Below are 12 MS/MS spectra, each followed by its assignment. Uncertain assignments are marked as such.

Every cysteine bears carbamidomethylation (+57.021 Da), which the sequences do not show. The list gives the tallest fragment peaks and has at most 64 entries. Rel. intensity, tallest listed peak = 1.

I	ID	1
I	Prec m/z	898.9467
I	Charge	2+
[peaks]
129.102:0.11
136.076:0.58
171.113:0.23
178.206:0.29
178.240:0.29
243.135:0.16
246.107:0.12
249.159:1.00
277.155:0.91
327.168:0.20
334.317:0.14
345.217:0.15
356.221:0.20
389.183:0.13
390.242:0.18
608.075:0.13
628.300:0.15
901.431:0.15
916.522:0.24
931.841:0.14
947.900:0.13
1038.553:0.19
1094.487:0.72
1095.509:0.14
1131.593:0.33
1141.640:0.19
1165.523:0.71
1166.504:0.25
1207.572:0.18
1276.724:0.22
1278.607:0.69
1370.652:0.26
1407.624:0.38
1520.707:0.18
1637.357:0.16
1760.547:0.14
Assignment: YLLELAGRPQYNN[+0.9840]SAS (55%); else YLLELAGRPQYN[+0.9840]NSAS (35%)
Fragment assignments, taking the likeliest candidate: 1094.487 = y10; 1165.523 = y11; 1278.607 = y12; 277.155 = b2; 390.242 = b3; 916.522 = b8; 1141.640 = b10; 246.107 = y3-H2O; 249.159 = a2; 243.135 = int. LE; 389.183 = int. PQY; 136.076 = immonium Y

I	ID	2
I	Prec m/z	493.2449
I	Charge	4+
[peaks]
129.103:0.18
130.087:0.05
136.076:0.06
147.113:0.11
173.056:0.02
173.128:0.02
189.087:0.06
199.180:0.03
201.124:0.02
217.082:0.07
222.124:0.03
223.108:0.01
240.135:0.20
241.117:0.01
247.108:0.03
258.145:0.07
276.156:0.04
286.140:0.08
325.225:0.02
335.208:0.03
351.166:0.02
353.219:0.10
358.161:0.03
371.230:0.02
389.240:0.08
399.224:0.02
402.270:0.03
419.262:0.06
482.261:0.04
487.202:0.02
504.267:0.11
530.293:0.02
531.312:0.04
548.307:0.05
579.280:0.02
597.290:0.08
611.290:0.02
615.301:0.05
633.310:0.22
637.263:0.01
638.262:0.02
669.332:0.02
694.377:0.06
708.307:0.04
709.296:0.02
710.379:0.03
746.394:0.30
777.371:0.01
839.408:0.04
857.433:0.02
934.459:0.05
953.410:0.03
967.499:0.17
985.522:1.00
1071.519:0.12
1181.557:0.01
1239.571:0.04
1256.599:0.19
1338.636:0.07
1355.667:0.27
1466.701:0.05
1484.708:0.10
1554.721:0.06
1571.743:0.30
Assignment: N[+0.9840]GLISEVGQHSNNAEGSKK (98%)
Modifications: deamidation on N1
Bond coverage: 11 of 18
From protein: protein-serine/threonine phosphatase (LOC113505975, A0A7E5WWV2)
Stretches of unproven order: N1-G2, G8-Q9, S11-A14, G16-K18
Fragment assignments: 147.113 = y1; 419.262 = y4; 548.307 = y5; 934.459 = y9; 1071.519 = y10; 1256.599 = y12; 1355.667 = y13; 1484.708 = y14; 1571.743 = y15; 173.056 = b2; 286.140 = b3; 399.224 = b4; 615.301 = b6; 129.103 = y1-H2O; 130.087 = y1-NH3; 530.293 = y5-H2O; 1181.557 = y11-H2O; 1239.571 = y12-NH3; 1338.636 = y13-NH3; 669.332 = y13-H2O²⁺; 1466.701 = y14-H2O; 1554.721 = y15-NH3; 777.371 = y15-H2O²⁺; 597.290 = b6-H2O; 258.145 = a3; 371.230 = a4

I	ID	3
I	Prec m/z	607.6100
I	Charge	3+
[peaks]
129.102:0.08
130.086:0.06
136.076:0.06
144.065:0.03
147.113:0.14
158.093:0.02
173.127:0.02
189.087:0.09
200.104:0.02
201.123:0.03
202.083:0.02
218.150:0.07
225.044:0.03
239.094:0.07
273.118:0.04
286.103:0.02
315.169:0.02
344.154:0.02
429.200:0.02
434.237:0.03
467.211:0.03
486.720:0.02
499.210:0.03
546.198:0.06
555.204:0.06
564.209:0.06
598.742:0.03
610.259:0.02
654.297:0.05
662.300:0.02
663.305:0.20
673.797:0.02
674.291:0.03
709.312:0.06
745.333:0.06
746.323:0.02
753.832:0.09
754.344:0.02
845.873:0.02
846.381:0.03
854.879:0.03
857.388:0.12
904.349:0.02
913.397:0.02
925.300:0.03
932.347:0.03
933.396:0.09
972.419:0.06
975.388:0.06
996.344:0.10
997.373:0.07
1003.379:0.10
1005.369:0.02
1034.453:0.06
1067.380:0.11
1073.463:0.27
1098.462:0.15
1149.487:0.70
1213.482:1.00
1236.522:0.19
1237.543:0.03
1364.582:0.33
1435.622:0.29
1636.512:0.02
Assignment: LSNAAGAYTN[+0.9840]GHGGDTTGR (99%)
Modifications: deamidation on N10
Bond coverage: 11 of 18
Stretches of unproven order: L1-S2, G11-H12, G13-D15, T16-R19
Fragment assignments: 434.237 = y4; 663.305 = y7; 857.388 = y9; 429.200 = y9²⁺; 972.419 = y10; 486.720 = y10²⁺; 1073.463 = y11; 1236.522 = y12; 654.297 = y13²⁺; 1364.582 = y14; 1435.622 = y15; 753.832 = y16²⁺; 201.123 = b2; 315.169 = b3; 158.093 = y1-NH3; 610.259 = y12-NH3²⁺; 673.797 = y14-H2O²⁺; 674.291 = y14-NH3²⁺; 709.312 = y15-H2O²⁺; 745.333 = y16-NH3²⁺; 845.873 = y18-NH3²⁺; 173.127 = a2; 200.104 = int. AAG; 273.118 = int. SNA; 136.076 = immonium Y; 846.381 = y18-NH3²⁺ 13C

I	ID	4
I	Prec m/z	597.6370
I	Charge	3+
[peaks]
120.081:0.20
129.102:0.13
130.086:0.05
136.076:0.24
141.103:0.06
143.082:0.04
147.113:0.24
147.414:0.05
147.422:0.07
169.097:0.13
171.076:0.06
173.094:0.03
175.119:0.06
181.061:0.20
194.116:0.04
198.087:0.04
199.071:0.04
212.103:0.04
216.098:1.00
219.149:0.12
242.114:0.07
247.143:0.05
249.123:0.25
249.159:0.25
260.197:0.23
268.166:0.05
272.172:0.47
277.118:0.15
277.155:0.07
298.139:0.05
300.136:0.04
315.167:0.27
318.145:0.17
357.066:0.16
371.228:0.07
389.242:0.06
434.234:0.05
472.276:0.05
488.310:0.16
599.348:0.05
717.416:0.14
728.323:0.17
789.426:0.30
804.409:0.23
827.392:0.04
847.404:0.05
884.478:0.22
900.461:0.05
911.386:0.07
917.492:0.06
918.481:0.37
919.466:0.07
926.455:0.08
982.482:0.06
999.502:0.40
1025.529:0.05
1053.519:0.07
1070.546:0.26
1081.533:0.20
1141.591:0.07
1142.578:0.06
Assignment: SQVFSTAAD[-18.0106]GQTQVEIK (55%); else SQVFSTAADGQT[-18.0106]QVEIK (10%)
Fragment assignments, taking the likeliest candidate: 147.113 = y1; 260.197 = y2; 389.242 = y3; 488.310 = y4; 717.416 = y6; 999.502 = y9; 1070.546 = y10; 1141.591 = y11; 216.098 = b2; 315.167 = b3; 129.102 = y1-H2O; 130.086 = y1-NH3; 371.228 = y3-H2O; 599.348 = y5-NH3; 884.478 = y8-H2O; 982.482 = y9-NH3; 1053.519 = y10-NH3; 198.087 = b2-H2O; 199.071 = b2-NH3; 298.139 = b3-NH3; 143.082 = int. AA; 173.094 = int. TA; 219.149 = int. VF-CO; 247.143 = int. VF; 120.081 = immonium F

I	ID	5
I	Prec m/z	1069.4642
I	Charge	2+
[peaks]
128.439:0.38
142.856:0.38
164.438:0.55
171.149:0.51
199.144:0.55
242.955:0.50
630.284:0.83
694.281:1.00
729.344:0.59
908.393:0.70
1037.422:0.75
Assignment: VVNSEGDWNVEDVGM[+15.9949]DGNGK with an M+1 precursor (60%)
Fragment assignments: 694.281 = y7; 908.393 = y9; 1037.422 = y10; 199.144 = b2; 630.284 = y7-CH4SO; 171.149 = a2

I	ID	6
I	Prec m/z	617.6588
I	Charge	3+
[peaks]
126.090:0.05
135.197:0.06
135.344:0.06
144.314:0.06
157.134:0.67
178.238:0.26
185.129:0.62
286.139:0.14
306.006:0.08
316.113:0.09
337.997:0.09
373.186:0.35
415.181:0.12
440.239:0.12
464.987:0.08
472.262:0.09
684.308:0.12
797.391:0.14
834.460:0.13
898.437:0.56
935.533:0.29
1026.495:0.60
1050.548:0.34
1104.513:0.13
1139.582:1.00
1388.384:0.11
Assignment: LAEDVAILQTLEN[+0.9840]HQR (85%)
Modifications: deamidation on N13
Bond coverage: 7 of 15
Stretches of unproven order: L1-A2, E3-I7, E12-N13, H14-R16
Fragment assignments: 440.239 = y3; 684.308 = y5; 797.391 = y6; 898.437 = y7; 1026.495 = y8; 1139.582 = y9; 185.129 = b2; 935.533 = b9-H2O; 157.134 = a2; 286.139 = int. DVA; 316.113 = int. AED; 415.181 = int. AEDV

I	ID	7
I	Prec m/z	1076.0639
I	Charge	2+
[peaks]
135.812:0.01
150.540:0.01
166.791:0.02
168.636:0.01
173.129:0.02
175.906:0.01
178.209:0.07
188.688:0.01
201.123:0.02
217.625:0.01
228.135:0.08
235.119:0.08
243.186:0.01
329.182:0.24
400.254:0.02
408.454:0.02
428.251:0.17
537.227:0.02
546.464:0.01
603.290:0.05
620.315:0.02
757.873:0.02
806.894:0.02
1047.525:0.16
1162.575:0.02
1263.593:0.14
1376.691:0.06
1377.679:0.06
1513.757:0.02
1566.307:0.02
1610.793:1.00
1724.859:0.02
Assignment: TVQVIPHITDAVQEW[+31.9898]VQR (85%)
Modifications: dioxidation on W15
Bond coverage: 8 of 17
From protein: CTP synthase (LOC113507725, A0A7E5X1B5)
Stretches of unproven order: T1-V2, P6-H7, T9-D10, A11-E14, W15-R18
Fragment assignments: 620.315 = y4; 1047.525 = y8; 1263.593 = y10; 1376.691 = y11; 1610.793 = y13; 201.123 = b2; 329.182 = b3; 428.251 = b4; 603.290 = y4-NH3; 173.129 = a2; 400.254 = a4; 228.135 = int. VQ; 235.119 = int. PH

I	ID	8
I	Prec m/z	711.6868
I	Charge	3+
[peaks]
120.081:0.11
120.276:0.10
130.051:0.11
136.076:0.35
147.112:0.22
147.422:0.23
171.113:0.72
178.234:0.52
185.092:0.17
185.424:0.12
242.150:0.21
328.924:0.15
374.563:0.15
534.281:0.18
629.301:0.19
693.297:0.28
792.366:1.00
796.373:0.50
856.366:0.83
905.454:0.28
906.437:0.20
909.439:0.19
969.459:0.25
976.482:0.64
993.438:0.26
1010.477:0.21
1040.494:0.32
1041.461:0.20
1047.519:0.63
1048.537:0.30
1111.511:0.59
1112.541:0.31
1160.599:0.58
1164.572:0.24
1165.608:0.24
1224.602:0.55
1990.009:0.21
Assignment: IGAQSSN[+0.9840]HLIAAIYNEQM[+15.9949]R (85%); else IGAQ[+0.9840]SSNHLIAAIYNEQM[+15.9949]R (10%)
Modifications: deamidation on N7 and oxidation on M18
Bond coverage: 11 of 18
From protein: GMP synthase (glutamine-hydrolyzing) (LOC113499351, A0A7E5W4L0)
Stretches of unproven order: Q4-H8, N15-Q17, M18-R19
Fragment assignments, taking the likeliest candidate: 693.297 = y5; 856.366 = y6; 969.459 = y7; 1040.494 = y8; 1111.511 = y9; 1224.602 = y10; 1010.477 = y18²⁺; 171.113 = b2; 242.150 = b3; 796.373 = b8; 909.439 = b9; 906.437 = b17²⁺; 629.301 = y5-CH4SO; 792.366 = y6-CH4SO; 976.482 = y8-CH4SO; 1047.519 = y9-CH4SO; 1160.599 = y10-CH4SO; 136.076 = immonium Y

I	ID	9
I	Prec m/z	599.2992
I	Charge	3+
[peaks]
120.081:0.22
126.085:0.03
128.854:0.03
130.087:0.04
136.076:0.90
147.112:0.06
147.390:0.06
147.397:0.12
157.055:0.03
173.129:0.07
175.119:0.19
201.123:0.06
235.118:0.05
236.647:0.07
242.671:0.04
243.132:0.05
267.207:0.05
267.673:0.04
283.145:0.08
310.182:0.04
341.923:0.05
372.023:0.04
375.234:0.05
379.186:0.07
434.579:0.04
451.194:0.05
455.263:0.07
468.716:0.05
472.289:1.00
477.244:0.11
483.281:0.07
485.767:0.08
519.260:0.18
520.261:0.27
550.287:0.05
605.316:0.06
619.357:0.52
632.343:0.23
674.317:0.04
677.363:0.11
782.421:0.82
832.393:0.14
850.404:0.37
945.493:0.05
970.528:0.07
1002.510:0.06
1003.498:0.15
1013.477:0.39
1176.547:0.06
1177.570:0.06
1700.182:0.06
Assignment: HPLEQSTGYYFPSIR with an M+1 precursor (99%)
Modifications: none
Bond coverage: 10 of 14
From protein: Nucleolar complex protein 4 homolog B (LOC113494624, A0A7E5VKM4)
Stretches of unproven order: H1-P2, L3-E4, S6-T7, S13-I14
Fragment assignments: 175.119 = y1; 375.234 = y3; 472.289 = y4; 236.647 = y4²⁺; 619.357 = y5; 310.182 = y5²⁺; 782.421 = y6; 945.493 = y7; 1002.510 = y8; 235.118 = b2; 477.244 = b4; 605.316 = b5; 850.404 = b8; 1013.477 = b9; 1176.547 = b10; 455.263 = y4-NH3; 674.317 = b6-H2O; 832.393 = b8-H2O; 173.129 = int. SI-CO; 201.123 = int. SI; 243.132 = int. LE; 120.081 = immonium F; 136.076 = immonium Y

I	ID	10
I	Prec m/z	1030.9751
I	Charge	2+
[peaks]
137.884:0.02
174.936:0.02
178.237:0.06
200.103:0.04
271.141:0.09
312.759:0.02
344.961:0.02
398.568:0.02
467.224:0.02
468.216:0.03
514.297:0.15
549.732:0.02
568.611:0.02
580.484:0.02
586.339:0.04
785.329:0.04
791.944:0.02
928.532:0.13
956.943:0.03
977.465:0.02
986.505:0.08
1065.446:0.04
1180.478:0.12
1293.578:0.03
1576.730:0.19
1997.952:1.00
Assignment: QAAVDPSVLN[+0.9840]ECGLDENTK (85%)
Modifications: deamidation on N10
Bond coverage: 6 of 18
From protein: Eukaryotic translation initiation factor 2 subunit 1 (LOC113494236, A0A7E5VJ08)
Stretches of unproven order: Q1-A2, V4-D5, P6-V8, E11-K19
Fragment assignments: 1065.446 = y9; 1180.478 = y10; 1293.578 = y11; 1576.730 = y14; 200.103 = b2; 271.141 = b3; 467.224 = b5-H2O; 468.216 = b5-NH3

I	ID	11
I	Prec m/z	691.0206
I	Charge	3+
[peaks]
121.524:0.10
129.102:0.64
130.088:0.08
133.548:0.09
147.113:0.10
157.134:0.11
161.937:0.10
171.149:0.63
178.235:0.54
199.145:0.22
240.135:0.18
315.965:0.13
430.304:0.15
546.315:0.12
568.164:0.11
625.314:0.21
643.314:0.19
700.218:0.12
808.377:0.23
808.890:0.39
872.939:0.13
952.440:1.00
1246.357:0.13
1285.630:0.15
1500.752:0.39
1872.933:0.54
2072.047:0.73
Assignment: VVEKN[+0.9840]SKPHVSVMTSQGDK (85%)
Modifications: deamidation on N5
Bond coverage: 5 of 18
Stretches of unproven order: E3-N5, S6-K7, P8-V10, S11-D18
Fragment assignments: 147.113 = y1; 952.440 = y9; 1285.630 = y12; 643.314 = y12²⁺; 1500.752 = y14; 1872.933 = y17; 199.145 = b2; 129.102 = y1-H2O; 130.088 = y1-NH3; 171.149 = a2

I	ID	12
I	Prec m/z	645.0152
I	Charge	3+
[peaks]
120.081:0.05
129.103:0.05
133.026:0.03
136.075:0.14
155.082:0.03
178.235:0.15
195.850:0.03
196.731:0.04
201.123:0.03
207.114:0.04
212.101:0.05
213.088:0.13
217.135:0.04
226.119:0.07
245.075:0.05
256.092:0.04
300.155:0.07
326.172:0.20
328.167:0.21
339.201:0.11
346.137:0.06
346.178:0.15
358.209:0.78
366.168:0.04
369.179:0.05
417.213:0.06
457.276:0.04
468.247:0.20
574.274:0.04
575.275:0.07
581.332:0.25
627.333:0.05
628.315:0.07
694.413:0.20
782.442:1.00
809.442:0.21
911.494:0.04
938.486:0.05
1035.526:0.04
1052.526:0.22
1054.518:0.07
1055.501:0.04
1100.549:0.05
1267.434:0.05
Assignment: PQLELIDENVPDLVPNK (99%)
Modifications: none
Bond coverage: 11 of 16
Stretches of unproven order: P1-Q2, P11-L13, P15-K17
Fragment assignments: 358.209 = y3; 457.276 = y4; 782.442 = y7; 226.119 = b2; 339.201 = b3; 468.247 = b4; 581.332 = b5; 694.413 = b6; 809.442 = b7; 938.486 = b8; 1052.526 = b9; 129.103 = y1-H2O; 212.101 = int. PN; 213.088 = int. PD; 245.075 = int. DE; 326.172 = int. PDL

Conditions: Species listed for the study: Spodoptera frugiperda and Trichoplusia ni. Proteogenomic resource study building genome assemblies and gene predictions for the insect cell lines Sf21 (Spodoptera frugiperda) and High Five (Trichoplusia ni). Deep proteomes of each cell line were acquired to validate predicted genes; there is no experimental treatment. The peptides result from digestion with trypsin. These are deconvoluted peaks, so an ion of higher charge, the precursor included, can appear at its 1+ m/z.